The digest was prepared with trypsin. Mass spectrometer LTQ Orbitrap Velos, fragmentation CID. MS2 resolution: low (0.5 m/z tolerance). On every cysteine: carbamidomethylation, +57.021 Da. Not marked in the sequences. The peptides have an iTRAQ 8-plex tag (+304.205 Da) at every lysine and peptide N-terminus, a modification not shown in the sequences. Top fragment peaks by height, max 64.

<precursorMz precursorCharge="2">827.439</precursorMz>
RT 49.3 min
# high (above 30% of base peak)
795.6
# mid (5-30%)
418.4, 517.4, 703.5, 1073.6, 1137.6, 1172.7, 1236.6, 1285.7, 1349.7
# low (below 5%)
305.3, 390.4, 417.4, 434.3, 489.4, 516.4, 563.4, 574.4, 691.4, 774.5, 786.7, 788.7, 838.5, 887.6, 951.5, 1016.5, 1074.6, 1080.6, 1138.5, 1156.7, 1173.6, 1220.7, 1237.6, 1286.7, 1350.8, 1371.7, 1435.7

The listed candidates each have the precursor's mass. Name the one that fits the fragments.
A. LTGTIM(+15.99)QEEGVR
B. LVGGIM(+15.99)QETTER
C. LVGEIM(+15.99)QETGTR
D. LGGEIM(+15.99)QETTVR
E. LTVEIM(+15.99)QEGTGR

Result: C, LVGEIM(+15.99)QETGTR. Looking at matched b and y ions, we get 3 for A, 7 for B, 13 for C, 3 for D and 3 for E.

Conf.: very strong, 99%
What each peak is: 1137.6 (y10+), 418.4 (b1+), 1236.6 (y11+), 1073.6 (b7-H2O+), 517.4 (b2+), 703.5 (b4+), 434.3 (y4+), 951.5 (y8+), 417.4 (y4-NH3+), 1237.6 (y11+ iso1), 390.4 (a1+), 574.4 (b3+), 489.4 (a2+), 1220.7 (b8+), 1138.5 (y10+ iso1), 563.4 (y5+)